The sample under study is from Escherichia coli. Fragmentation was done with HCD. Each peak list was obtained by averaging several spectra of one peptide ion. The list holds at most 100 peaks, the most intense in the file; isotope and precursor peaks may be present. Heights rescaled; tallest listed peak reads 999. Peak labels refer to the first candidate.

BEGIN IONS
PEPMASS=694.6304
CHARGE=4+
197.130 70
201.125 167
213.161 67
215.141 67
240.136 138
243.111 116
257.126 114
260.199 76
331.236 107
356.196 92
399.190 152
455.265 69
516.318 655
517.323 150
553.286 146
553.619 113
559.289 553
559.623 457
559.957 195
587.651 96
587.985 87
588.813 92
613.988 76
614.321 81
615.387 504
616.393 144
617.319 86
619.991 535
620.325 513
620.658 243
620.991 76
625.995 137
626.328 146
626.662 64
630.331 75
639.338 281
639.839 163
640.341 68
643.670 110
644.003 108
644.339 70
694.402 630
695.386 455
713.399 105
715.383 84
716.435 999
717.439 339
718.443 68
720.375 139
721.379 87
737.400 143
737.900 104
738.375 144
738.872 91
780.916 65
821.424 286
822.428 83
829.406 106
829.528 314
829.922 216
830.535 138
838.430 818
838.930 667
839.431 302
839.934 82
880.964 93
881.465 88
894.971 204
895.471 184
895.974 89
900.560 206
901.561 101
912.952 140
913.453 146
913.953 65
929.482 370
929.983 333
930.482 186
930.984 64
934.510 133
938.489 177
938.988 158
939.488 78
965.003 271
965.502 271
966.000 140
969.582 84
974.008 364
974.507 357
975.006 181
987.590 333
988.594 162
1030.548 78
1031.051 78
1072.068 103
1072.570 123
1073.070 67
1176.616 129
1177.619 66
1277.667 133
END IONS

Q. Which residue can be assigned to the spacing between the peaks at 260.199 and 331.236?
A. gap=71.037; residue=alanine (A); residue mass=71.037

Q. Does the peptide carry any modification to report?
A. None.

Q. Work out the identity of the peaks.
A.
260.199  y2 +LK
331.236  y3 +A
516.318  y5 +GQ
615.387  y6 +V
716.435  y7 +T
900.560  y9 +AL
987.590  y10 +S
201.125  b2 +TV
1176.616  b10
588.813  b10^2
1277.667  b11 +T
639.338  b11^2
737.400  b13^2 +PV
780.916  b14^2 +S
838.430  b15^2 +D
559.289  b15^3
894.971  b16^2 +I
938.489  b17^2 +S
625.995  b17^3
974.008  b18^2 +A
1030.548  b19^2 +L
969.582  y10-H2O
630.331  b11-H2O^2
829.922  b15-NH3^2
929.482  b17-H2O^2
965.003  b18-H2O^2
1072.068  b20-H2O^2
197.130  internal PV
215.141  internal LT
257.126  internal GQA
356.196  internal VGQA
399.190  internal PVSD
517.323  y5 13C
559.623  b15^3 13C
559.957  b15^3 13C2
616.393  y6 13C
626.328  b17^3 13C
626.662  b17^3 13C2
639.839  b11^2 13C
640.341  b11^2 13C2
717.439  y7 13C
718.443  y7 13C2
737.900  b13^2 13C
838.930  b15^2 13C
839.431  b15^2 13C2
839.934  b15^2 13C3
895.471  b16^2 13C
895.974  b16^2 13C2
901.561  y9 13C
929.983  b17-H2O^2 13C
930.482  b17-H2O^2 13C2
930.984  b17-H2O^2 13C3
938.988  b17^2 13C
939.488  b17^2 13C2
965.502  b18-H2O^2 13C
966.000  b18-H2O^2 13C2
974.507  b18^2 13C
975.006  b18^2 13C2
988.594  y10 13C
1031.051  b19^2 13C
1072.570  b20-H2O^2 13C
1073.070  b20-H2O^2 13C2
1177.619  b10 13C

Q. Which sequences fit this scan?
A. TVKAPREEQHTPVSDISALTVGQALK (confidence 99%)